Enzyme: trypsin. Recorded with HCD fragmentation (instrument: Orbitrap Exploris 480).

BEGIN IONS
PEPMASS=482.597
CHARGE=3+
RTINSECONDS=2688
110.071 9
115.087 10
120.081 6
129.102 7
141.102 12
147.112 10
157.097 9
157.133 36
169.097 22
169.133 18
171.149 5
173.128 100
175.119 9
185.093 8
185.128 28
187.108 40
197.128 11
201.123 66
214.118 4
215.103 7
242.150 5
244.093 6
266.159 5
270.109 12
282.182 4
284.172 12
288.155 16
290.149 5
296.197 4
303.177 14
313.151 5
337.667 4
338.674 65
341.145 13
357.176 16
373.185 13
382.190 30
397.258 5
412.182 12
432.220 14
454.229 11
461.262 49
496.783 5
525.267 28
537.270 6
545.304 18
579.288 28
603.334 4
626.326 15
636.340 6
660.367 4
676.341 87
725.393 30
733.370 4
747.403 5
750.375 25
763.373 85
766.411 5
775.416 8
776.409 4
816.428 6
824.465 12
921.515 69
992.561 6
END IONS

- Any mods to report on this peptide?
  No.

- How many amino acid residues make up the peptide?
  A total of 14 residues.

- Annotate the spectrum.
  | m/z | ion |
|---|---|
| 147.11 | y1 +K |
| 284.17 | y2 +H |
| 397.26 | y3 +I |
| 626.33 | y5 +ND |
| 725.39 | y6 +V |
| 824.47 | y7 +V |
| 921.52 | y8 +P |
| 461.26 | y8²⁺ |
| 992.56 | y9 +A |
| 496.78 | y9²⁺ |
| 545.30 | y10²⁺ +P |
| 185.13 | b2 +LA |
| 242.15 | b3 +G |
| 357.18 | b4 +D |
| 454.23 | b5 +P |
| 525.27 | b6 +A |
| 129.10 | y1-H2O |
| 266.16 | y2-H2O |
| 157.13 | a2 |
| 244.09 | internal-AGD |
| 270.11 | internal-GDP |
| 296.20 | internal-PVV |
| 341.15 | internal-AGDP |
| 110.07 | imm. H |

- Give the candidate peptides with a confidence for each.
  LAGDPAPVVNDIHK
Probability: 0.99
Runners-up: n/a

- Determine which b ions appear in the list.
  b2, b3, b4, b5 and b6.